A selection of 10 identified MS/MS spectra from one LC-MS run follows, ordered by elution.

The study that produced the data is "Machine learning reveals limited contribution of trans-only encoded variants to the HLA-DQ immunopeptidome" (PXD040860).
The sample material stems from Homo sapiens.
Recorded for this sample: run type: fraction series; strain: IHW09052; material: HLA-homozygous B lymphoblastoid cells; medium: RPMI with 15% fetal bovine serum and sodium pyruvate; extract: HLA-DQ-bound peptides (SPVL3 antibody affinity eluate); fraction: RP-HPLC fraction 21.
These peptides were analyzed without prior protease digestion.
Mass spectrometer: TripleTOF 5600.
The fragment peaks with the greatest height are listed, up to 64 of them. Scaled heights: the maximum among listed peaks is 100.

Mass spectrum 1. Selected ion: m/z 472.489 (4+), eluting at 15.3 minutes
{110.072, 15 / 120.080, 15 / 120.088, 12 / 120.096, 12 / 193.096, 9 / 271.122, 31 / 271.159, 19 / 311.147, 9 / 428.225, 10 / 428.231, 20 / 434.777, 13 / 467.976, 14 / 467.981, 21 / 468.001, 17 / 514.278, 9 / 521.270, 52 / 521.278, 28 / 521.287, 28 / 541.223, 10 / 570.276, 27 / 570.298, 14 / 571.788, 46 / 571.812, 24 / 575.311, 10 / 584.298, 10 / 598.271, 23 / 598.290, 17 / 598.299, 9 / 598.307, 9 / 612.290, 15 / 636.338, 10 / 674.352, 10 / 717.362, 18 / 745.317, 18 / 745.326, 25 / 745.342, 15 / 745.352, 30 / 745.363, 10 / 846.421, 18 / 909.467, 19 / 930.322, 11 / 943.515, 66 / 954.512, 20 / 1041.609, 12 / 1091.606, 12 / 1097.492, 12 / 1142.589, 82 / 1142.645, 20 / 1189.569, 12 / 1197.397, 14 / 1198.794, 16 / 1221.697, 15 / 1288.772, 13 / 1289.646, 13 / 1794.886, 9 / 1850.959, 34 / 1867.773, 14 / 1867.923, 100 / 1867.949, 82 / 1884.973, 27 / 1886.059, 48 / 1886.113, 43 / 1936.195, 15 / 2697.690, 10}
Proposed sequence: MRYFFTSVSRPGRGEP - 90%
Mods: none
Formula: C84H127N25O23S
Bonds covered: 5 of 15
Assigned peaks:
120.080: imm. F
271.122: b2-NH3+
428.225: y8++
467.981: prec-H2O++++
521.278: y10++
571.788: y11++
598.290: b4+
636.338: y12-H2O++
745.352: b5+
954.512: y9+
1142.589: y11+
1289.646: y12+

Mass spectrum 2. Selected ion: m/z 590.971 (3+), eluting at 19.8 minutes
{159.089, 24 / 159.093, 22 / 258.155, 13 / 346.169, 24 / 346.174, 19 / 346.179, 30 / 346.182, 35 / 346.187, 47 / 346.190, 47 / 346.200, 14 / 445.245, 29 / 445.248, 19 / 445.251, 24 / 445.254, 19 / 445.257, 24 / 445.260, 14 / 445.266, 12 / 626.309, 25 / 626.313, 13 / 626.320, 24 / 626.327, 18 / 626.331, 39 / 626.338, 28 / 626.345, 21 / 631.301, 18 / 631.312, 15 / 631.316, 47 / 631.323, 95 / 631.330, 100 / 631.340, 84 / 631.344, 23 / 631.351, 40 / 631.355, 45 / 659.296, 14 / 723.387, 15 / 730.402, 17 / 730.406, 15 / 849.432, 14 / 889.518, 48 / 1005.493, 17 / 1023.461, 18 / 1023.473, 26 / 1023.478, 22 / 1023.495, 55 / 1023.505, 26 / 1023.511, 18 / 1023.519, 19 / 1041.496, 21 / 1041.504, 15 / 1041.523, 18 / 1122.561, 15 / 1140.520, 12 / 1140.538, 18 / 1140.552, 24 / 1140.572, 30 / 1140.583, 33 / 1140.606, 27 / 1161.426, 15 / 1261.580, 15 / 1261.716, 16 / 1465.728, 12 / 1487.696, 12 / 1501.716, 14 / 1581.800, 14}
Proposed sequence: VLFHEPGSSSVWVGGRG - 90%
Mods: none
Formula: C80H119N23O23
Bonds covered: 6 of 16
Assigned peaks:
159.093: imm. W
346.182: y4+
445.251: y5+
626.331: b5+
631.330: y6+
723.387: b6+
730.402: y7+
849.432: b8-H2O+
1023.495: b10-H2O+
1041.496: b10+
1122.561: b11-H2O+
1140.572: b11+

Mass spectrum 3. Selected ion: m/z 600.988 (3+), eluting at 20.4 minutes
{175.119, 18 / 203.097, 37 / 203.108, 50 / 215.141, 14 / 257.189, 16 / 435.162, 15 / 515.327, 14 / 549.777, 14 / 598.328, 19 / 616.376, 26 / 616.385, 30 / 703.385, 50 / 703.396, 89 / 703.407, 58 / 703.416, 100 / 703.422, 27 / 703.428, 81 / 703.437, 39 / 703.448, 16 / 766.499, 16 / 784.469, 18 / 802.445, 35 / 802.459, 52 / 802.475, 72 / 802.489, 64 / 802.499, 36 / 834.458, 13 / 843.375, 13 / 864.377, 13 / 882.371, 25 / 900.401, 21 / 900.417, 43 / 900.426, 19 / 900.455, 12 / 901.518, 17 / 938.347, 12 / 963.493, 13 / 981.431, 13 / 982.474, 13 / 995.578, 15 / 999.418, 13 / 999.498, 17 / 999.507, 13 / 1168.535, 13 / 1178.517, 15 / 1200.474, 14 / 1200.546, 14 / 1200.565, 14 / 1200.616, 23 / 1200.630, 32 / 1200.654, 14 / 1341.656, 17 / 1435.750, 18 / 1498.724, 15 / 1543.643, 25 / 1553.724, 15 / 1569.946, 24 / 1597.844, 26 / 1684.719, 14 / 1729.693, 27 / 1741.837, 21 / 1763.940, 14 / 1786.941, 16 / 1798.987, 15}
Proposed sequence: LNGQEETAGVVSTNLIR - 90%
Mods: none
Formula: C75H129N23O28
Bonds covered: 7 of 16
Assigned peaks:
175.119: y1+
515.327: y4+
616.376: y5+
703.407: y6+
784.469: y7-H2O+
802.475: y7+
843.375: b8+
900.401: b9+
1168.535: b12-NH3+

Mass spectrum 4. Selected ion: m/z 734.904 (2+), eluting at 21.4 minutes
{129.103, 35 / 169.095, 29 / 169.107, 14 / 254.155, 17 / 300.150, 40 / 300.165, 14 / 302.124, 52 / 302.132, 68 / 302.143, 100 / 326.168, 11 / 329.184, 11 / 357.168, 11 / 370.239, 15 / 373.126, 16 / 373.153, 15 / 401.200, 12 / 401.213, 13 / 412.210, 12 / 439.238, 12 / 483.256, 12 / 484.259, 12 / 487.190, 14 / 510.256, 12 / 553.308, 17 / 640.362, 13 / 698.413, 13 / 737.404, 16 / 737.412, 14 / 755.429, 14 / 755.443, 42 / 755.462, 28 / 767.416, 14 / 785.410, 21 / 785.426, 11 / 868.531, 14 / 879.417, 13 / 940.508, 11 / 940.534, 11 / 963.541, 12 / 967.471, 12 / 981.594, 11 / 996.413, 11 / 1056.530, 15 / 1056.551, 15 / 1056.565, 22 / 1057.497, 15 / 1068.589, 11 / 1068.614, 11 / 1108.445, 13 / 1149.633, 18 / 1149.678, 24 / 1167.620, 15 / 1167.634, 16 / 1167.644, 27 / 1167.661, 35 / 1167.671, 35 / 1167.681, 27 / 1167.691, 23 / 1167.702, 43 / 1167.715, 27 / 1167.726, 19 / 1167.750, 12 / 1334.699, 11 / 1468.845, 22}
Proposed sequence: GELIGTLNAAKVPAD - 90%
Mods: none
Formula: C64H109N17O22
Bonds covered: 6 of 14
Assigned peaks:
300.150: b3+
302.132: y3+
401.200: y4+
767.416: y8-H2O+
785.410: y8+
940.508: b10+
1056.565: y11+
1068.614: b11+
1149.678: b12-H2O+
1167.671: b12+

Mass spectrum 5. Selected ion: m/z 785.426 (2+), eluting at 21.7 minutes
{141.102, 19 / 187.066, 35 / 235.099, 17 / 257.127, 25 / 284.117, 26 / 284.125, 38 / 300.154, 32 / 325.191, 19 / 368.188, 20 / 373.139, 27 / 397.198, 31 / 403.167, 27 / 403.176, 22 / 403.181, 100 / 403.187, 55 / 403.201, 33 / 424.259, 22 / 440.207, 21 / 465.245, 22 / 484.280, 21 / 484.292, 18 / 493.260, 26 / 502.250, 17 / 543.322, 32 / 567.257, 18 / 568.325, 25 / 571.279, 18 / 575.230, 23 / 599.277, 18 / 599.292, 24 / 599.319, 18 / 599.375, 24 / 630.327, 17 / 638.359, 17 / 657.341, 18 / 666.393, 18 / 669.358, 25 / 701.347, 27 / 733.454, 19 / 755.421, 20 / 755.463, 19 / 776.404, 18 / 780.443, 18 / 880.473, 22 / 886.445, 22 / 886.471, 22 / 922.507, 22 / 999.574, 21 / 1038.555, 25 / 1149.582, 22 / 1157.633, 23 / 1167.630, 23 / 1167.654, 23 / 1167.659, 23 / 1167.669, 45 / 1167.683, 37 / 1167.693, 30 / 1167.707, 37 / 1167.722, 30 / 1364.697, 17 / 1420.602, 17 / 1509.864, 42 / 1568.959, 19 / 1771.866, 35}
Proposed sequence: GELIGTLNAAKVPADT - 90%
Mods: none
Formula: C68H116N18O24
Bonds covered: 4 of 15
Assigned peaks:
300.154: b3+
403.181: y4+
502.250: y5+
886.471: y9+
922.507: b10-H2O+
1167.669: b12+

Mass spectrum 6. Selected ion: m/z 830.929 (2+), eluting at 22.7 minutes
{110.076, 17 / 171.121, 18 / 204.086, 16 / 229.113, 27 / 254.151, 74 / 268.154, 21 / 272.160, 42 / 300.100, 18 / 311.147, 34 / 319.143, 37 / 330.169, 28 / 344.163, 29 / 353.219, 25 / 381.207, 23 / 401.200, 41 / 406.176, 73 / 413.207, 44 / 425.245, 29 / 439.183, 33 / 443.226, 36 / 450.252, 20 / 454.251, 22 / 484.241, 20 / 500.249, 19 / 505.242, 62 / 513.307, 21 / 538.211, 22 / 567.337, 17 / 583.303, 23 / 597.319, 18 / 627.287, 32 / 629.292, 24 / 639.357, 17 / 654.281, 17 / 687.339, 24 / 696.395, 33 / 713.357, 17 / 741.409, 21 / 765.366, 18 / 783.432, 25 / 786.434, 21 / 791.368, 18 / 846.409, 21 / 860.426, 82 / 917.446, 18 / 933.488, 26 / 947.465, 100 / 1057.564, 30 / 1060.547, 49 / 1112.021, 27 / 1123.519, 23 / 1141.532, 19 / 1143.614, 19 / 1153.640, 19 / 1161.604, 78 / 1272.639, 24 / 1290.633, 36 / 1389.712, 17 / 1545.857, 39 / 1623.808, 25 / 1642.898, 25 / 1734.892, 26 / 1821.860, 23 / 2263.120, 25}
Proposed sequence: AVTVETLSGQAVVSYH - 99%
Mods: none
Formula: C73H117N19O25
Bonds covered: 10 of 15
Assigned peaks:
254.151: b3-H2O+
272.160: b3+
319.143: y2+
330.169: int. TVE
353.219: b4-H2O+
406.176: y3+
505.242: y4+
583.303: b6-H2O+
696.395: b7-H2O+
783.432: b8-H2O+
860.426: y8+
947.465: y9+
1057.564: b11+
1060.547: y10+
1161.604: y11+
1272.639: y12-H2O+
1290.633: y12+
1389.712: y13+

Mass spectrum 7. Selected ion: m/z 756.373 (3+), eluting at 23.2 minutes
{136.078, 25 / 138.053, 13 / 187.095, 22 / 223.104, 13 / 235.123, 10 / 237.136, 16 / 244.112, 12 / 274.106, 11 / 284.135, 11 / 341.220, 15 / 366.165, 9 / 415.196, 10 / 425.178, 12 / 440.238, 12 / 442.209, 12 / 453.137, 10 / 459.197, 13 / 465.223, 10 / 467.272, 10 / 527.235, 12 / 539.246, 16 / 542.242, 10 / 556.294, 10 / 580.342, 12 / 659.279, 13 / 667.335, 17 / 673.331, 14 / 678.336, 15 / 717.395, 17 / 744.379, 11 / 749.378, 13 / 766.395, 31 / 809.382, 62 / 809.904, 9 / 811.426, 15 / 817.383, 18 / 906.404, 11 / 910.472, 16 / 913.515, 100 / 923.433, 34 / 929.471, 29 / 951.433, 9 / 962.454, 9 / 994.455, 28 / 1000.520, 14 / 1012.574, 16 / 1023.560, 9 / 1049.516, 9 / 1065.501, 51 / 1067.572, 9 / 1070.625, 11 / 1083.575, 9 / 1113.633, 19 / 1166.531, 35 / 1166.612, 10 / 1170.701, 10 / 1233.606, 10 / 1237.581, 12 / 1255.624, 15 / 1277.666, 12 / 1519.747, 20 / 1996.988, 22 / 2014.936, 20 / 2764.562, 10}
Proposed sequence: LPDNINVYATTAANPRESSYA - 90%
Mods: none
Formula: C98H151N27O35
Bonds covered: 9 of 20
Assigned peaks:
136.078: imm. Y
667.335: b6+
749.378: b7-NH3+
766.395: b7+
809.382: y7+
906.404: y8-NH3+
923.433: y8+
929.471: b8+
962.454: y18-H2O++
994.455: y9+
1000.520: b9+
1065.501: y10+
1166.531: y11+
1255.624: b12-H2O+
1996.988: b19-H2O+

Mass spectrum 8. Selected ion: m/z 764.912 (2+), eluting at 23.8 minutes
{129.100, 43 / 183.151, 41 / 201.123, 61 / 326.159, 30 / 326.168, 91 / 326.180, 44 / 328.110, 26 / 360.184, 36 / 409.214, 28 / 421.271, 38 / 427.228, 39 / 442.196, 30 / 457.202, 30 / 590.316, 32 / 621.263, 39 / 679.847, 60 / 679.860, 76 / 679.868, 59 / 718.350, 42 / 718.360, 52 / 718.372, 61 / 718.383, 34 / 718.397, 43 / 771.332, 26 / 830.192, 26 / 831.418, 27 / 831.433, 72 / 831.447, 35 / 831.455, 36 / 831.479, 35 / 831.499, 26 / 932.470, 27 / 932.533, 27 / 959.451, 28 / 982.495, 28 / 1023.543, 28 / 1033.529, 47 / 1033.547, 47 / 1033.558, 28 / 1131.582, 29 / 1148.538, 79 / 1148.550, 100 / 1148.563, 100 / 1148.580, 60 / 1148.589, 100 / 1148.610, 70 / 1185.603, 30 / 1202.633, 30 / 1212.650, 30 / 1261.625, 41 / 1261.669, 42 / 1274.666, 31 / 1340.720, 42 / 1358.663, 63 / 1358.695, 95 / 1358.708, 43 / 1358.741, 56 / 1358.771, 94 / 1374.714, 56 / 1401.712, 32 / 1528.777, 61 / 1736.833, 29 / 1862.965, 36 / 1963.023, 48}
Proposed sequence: AVPIDTTIIMNGRQ - 90%
Mods: none
Formula: C65H113N19O21S
Bonds covered: 6 of 13
Assigned peaks:
679.860: y12++
718.372: y6+
831.447: y7+
1033.547: y9+
1148.580: y10+
1261.669: y11+
1340.720: y12-H2O+
1358.708: y12+

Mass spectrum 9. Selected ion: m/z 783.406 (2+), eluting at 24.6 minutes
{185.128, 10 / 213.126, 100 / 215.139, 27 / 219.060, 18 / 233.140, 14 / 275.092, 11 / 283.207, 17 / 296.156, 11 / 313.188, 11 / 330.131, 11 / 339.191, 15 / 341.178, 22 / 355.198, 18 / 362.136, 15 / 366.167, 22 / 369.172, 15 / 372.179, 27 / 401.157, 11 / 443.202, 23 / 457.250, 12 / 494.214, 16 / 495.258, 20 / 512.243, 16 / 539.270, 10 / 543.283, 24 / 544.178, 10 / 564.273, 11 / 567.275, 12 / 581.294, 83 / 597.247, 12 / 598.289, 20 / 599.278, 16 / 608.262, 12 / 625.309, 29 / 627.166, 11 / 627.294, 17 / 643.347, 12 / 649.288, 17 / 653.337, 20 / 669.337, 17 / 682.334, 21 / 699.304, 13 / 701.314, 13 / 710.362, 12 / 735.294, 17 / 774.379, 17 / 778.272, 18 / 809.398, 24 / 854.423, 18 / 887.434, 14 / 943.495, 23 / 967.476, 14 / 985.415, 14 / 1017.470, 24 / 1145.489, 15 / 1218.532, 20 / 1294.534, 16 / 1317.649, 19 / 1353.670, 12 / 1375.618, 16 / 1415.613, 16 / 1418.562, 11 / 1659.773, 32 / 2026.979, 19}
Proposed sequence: LEEALSIQTPPSSPP - 90%
Mods: none
Formula: C69H112N16O25
Bonds covered: 4 of 14
Assigned peaks:
213.126: y2+
215.139: a2+
330.131: int. EEA
369.172: y4-H2O+
372.179: b3+
581.294: y6+
625.309: b6-H2O+
682.334: y7+
1353.670: b13+

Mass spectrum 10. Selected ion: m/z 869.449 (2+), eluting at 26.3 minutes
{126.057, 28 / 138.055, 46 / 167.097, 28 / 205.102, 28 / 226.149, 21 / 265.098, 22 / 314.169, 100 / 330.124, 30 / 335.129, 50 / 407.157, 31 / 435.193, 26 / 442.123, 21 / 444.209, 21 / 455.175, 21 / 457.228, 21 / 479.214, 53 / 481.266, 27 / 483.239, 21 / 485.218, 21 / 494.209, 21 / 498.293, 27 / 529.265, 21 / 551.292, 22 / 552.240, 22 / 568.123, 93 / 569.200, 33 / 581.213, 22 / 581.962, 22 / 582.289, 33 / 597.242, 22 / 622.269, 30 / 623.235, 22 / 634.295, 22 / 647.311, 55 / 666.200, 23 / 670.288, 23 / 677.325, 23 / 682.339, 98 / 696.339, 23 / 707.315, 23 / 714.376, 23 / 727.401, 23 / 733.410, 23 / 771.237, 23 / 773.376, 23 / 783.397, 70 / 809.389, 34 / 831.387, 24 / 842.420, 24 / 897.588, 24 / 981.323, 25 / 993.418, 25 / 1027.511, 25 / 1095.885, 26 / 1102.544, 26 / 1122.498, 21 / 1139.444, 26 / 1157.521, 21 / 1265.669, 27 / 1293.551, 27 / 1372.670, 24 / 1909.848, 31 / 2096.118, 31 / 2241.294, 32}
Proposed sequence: ALEEALSIQTPPSSPPT - 85%
Mods: none
Formula: C76H124N18O28
Bonds covered: 4 of 16
Assigned peaks:
314.169: b3+
682.339: y7+
714.376: b7+
783.397: y8+